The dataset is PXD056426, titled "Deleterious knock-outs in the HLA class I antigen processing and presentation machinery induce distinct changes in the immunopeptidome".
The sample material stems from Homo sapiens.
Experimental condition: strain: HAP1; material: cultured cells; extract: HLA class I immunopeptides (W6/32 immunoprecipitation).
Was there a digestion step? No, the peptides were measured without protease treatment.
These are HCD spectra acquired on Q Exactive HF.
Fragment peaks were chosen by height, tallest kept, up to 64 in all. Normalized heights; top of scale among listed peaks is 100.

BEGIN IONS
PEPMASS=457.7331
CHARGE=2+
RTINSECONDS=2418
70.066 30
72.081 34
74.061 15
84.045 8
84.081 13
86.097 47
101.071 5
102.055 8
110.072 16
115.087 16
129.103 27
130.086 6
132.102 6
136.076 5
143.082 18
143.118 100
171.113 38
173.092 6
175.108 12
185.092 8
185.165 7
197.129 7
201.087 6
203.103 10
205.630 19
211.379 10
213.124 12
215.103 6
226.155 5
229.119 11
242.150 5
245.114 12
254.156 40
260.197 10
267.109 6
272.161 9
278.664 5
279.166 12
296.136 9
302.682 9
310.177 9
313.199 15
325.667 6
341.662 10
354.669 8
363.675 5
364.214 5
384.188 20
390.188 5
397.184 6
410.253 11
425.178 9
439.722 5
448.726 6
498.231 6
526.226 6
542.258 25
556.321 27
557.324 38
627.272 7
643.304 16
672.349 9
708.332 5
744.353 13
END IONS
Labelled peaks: Imm-V = 72.081; Imm-T = 74.061; Imm-E-H2O = 84.045; Imm-L/I = 86.097; Imm-E = 102.055; Imm-H = 110.072; a2 = 143.118; b2 = 171.113; y2-H2O = 229.119; b3 = 272.161; int. GTH = 296.136; b7-H2O++ = 325.667; y7-H2O++ = 363.675; y3 = 384.188; b8-H2O++ = 390.188; int. TGTH = 397.184; int. GTHE = 425.178; prec-H2O++ = 448.726; y5 = 542.258; y6 = 643.304; y7 = 744.353
Proposed peptide: GLTTGTHEV
Certainty: 99%
Elemental formula: C38H63N11O15
Calculated mass: 913.4505 Da
Precursor error: +1.2 ppm
Share of listed intensity explained: 45%
Bond coverage: 4 of 8
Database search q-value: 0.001
Source protein: Neuron navigator 3 (NAV3, Q8IVL0)
Observed mass: 913.452 Da
Residues the ladder does not order: G1-L2, G5-T6, H7-V9